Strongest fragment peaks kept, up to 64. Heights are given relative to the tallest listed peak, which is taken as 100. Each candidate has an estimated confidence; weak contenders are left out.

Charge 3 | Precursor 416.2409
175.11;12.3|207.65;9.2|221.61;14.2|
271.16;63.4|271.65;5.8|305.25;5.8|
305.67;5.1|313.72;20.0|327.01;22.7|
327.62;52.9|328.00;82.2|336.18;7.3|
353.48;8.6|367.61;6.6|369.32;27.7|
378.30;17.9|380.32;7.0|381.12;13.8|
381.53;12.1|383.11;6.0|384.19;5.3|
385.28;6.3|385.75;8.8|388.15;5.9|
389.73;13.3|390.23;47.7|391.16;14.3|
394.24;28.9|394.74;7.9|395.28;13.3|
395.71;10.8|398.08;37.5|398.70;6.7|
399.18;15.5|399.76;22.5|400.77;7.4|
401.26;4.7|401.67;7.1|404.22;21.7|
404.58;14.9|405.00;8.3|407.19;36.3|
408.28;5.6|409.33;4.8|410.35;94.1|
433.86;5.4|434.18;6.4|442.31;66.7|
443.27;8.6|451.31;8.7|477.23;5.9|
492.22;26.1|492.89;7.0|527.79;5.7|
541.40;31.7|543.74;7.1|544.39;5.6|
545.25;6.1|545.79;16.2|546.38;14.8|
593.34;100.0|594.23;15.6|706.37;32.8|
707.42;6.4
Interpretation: (tmtpro)-HVLTTSER
Match probability: 99%
Theoretical neutral mass: 1245.7002 Da | Bond coverage: 6 of 7 | Neutral mass: 1245.701 Da
Fragment ions: y(1) +R at 175.11; y(3) +SE at 391.16; y(4) +T at 492.22; y(5) +T at 593.34; y(6) +L at 706.37; b(1) +(tmtpro)-H at 442.31; b(1)^2 at 221.61; b(2) +V at 541.40; b(2)^2 at 271.16; b(3)^2 +L at 328.00; b(4)^2 +T at 378.30; b(4)-H2O^2 at 369.32; parent-H2O^3 at 410.35; b(1) 13C at 443.27; y(5) 13C at 594.23; y(6) 13C at 707.42

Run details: The sample was prepared from Streptomyces formicae. Sample conditions: material: whole-cell biomass; medium: SFM agar; time: 5 days growth. Proteolysis: trypsin. Setup: Orbitrap Eclipse, CID. The fragment scans are low resolution (about ±0.5 m/z).